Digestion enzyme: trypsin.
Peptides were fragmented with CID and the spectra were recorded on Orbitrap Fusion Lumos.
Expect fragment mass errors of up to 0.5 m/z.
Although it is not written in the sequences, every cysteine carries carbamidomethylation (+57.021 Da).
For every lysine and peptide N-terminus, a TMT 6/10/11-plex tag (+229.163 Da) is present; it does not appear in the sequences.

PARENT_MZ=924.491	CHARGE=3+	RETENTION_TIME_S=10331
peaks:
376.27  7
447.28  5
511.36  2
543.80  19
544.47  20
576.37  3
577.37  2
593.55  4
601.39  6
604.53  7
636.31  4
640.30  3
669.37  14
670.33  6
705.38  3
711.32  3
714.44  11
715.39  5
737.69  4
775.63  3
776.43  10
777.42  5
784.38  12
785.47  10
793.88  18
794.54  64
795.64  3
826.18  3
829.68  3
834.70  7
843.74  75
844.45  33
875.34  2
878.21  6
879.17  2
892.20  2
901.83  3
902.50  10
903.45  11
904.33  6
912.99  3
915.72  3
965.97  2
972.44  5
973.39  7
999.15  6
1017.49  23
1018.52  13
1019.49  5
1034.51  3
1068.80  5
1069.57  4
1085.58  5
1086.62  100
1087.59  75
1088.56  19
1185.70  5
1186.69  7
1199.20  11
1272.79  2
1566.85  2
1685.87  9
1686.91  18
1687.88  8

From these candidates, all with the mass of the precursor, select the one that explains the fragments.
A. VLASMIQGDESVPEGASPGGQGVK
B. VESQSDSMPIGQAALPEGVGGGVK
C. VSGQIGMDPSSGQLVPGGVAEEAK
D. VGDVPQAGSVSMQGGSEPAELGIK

Option C.

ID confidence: confident, 99%
Fragment assignments: 376.27 [y1] | 447.28 [y2] | 543.80 [y9++] | 576.37 [y3] | 601.39 [b4] | 705.38 [y4] | 714.44 [b5] | 715.39 [b5 iso1] | 776.43 [y5] | 777.42 [y5 iso1] | 793.88 [b14++] | 829.68 [y15++] | 843.74 [b15++] | 878.21 [y16++] | 892.20 [b16++] | 902.50 [b7] | 972.44 [y8-NH3] | 1017.49 [b8] | 1018.52 [b8 iso1] | 1086.62 [y9] | 1087.59 [y9 iso1] | 1185.70 [y10] | 1685.87 [b15]